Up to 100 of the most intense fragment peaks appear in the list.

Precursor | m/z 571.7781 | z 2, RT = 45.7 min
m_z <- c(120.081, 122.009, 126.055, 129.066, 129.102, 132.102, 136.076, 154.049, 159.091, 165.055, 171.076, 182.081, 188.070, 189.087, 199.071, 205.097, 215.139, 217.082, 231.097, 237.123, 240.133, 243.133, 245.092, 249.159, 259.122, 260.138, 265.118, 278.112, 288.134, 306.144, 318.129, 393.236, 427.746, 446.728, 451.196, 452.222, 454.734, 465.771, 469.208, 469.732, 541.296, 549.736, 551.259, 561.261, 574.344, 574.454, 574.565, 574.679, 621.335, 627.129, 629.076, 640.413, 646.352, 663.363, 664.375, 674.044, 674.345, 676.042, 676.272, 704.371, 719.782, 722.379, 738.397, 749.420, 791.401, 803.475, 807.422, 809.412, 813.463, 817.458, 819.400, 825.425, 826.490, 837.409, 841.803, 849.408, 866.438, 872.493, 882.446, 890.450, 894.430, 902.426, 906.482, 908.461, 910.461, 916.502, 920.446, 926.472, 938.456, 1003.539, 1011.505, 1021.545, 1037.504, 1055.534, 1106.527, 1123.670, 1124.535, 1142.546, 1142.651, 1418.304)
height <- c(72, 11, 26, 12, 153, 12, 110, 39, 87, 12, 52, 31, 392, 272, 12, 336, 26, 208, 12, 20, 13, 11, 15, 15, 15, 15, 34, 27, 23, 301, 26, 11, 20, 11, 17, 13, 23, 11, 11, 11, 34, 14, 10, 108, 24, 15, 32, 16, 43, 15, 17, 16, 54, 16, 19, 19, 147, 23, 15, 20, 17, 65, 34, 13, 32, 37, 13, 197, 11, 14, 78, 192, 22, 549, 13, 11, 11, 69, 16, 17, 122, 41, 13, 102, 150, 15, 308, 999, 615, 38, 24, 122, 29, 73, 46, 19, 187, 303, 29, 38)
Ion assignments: 136.076 [imm. Y], 159.091 [imm. W], 189.087 [a2], 199.071 [b2-18], 205.097 [y1], 217.082 [b2], 231.097 [int ET], 237.123 [int YT-28], 265.118 [int YT], 288.134 [y2-18], 306.144 [y2], 318.129 [b3], 451.196 [y3-18], 454.734 [y7-18^2], 469.208 [y3], 469.732 [b8^2], 561.261 [b5], 646.352 [a6], 674.345 [b6], 738.397 [y5], 809.412 [a7], 819.400 [b7-18], 825.425 [y6], 837.409 [b7], 908.461 [y7-18], 910.461 [a8], 920.446 [b8-18], 926.472 [y7], 938.456 [b8], 1037.504 [y8-18], 1142.546 [precursor]
What it could be:
1. SETSRIYTW (prob. 0.99)
Chemical formula: C51H75N13O17
Calculated mass: 1141.5404 Da
Share of listed intensity explained: 68%
Backbone bonds with an ion: 7 of 8
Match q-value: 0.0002
Organism: Homo sapiens
Neutral mass: 1141.542 Da
Stretches of unproven order: S1-E2

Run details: Sample origin: Homo sapiens. Sample details: strain: C8166; material: T cell line cells; treatment: uninfected; extract: HLA class I-bound peptides (W6/32 immunoprecipitation). No protease step here; the peptides were measured undigested. Run on Orbitrap Fusion Lumos.